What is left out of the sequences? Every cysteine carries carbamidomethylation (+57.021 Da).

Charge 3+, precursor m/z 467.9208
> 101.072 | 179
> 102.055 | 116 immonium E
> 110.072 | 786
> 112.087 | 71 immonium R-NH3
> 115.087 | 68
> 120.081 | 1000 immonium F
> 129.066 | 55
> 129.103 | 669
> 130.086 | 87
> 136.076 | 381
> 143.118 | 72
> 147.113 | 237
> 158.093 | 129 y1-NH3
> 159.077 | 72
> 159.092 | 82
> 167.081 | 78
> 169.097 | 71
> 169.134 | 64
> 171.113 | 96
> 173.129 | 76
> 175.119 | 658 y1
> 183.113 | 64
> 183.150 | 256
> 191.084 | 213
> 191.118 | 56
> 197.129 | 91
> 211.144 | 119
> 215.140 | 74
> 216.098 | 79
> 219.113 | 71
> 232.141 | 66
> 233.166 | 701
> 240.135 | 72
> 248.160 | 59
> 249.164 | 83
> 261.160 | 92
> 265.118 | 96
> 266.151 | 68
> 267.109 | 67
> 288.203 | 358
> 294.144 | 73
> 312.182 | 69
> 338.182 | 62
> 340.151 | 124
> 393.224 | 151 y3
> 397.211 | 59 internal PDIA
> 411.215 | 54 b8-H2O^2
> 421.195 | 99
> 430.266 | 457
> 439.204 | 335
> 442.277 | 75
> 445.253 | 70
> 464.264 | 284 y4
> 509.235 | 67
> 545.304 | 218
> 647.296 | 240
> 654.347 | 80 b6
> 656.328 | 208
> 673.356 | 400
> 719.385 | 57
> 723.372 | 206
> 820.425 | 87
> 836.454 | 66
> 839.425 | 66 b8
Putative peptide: KPDIAEANVAAFR
Confidence: very likely, 90%
Competing matches: none close
Calculated mass: 1400.7412 Da
Intensity explained: 24%
Backbone bonds with an ion: 5 of 12
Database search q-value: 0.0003
Protein: 2-oxoglutarate oxidoreductase subunit KorA (korA2, A0ABY3Z3J2)
Protein's organism: Streptomyces rimosus
Neutral mass: 1400.741 Da
Order not fixed by the main ion series: K1-E6, A7-N8, A11-F12

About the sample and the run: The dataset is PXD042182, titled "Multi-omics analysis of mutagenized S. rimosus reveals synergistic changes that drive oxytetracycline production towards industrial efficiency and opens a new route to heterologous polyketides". Derived from Streptomyces rimosus subsp. rimosus. Sample details: material: cells. Digestion of the proteins employed trypsin. Spectra were acquired on Q Exactive HF. The peak lists were processed by MaxQuant, which moves fragments of known charge to their 1+ m/z.